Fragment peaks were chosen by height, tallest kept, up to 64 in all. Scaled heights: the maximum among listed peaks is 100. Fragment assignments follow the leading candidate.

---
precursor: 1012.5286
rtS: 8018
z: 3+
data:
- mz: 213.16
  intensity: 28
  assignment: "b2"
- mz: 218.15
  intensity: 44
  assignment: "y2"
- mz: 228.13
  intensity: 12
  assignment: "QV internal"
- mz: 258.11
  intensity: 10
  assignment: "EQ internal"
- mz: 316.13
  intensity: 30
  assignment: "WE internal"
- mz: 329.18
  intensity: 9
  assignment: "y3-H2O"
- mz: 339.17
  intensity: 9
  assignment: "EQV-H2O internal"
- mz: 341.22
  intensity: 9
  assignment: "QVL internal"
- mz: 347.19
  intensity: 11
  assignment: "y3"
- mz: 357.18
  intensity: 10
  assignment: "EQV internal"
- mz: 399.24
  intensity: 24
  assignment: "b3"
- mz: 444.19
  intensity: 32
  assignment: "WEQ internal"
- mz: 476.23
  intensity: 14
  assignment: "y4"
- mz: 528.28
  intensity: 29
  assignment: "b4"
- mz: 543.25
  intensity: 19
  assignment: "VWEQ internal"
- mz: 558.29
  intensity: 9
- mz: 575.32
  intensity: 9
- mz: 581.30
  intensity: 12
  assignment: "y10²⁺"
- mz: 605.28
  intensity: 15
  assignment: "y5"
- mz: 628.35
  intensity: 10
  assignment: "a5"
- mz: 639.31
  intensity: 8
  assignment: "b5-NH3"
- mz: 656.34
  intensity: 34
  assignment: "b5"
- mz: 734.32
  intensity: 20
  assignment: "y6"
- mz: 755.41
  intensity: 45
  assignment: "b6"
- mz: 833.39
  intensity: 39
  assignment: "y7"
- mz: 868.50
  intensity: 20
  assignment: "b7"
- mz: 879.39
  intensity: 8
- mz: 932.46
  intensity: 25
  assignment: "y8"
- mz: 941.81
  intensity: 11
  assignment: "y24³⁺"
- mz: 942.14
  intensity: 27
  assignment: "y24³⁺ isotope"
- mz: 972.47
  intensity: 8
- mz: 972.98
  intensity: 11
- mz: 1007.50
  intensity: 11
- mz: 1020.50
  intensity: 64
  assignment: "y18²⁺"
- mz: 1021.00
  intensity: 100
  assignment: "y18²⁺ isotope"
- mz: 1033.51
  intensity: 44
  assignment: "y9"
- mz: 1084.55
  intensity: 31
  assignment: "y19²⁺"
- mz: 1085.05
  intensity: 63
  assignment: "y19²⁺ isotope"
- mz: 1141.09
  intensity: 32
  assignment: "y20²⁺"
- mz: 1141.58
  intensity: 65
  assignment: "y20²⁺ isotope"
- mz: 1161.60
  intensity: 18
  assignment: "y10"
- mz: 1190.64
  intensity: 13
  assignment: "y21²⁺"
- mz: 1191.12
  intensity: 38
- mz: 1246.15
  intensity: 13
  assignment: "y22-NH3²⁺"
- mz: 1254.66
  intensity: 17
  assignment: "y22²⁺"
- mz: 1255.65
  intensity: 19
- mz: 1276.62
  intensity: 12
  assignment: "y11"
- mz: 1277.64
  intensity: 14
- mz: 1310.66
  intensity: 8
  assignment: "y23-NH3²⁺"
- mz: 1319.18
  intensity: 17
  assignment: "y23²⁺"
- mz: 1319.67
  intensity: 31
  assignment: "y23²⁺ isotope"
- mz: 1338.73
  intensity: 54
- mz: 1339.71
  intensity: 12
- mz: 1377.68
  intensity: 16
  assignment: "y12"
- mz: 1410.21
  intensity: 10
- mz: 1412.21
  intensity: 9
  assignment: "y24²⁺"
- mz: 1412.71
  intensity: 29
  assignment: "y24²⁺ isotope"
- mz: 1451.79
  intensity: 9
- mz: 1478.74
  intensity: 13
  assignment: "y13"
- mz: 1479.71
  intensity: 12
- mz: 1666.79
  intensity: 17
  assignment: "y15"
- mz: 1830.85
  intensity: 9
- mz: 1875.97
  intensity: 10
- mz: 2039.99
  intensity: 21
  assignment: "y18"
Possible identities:
#1 LVWEQVLKPLYGMTTDKTVVEEEEAK (0.99)
Modifications: none
Calculated mass: 3034.5573 Da
Precursor error: +2.2 ppm
Share of listed intensity explained: 83%
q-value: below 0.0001
Order not fixed by the main ion series: L1-V2, P9-Y11, G12-M13, A25-K26

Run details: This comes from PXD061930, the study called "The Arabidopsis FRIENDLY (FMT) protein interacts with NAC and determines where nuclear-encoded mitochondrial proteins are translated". The sample derives from Arabidopsis thaliana. The study asks which proteins are near the Arabidopsis FRIENDLY (FMT) protein during translation, using TurboID proximity labelling. Seedlings expressing Turbo-FMT or the Turbo-YFP control were labelled with biotin, with or without prior cycloheximide to block translation. Biotinylated proteins were purified and identified by LC-MS/MS. Experimental condition: material: seedlings; time: 8 days growth, 6 h biotin labelling; medium: liquid medium; extract: streptavidin-purified biotinylated proteins, on-bead trypsin digest. Proteolytic enzyme: trypsin. The spectra were recorded on Q Exactive Plus.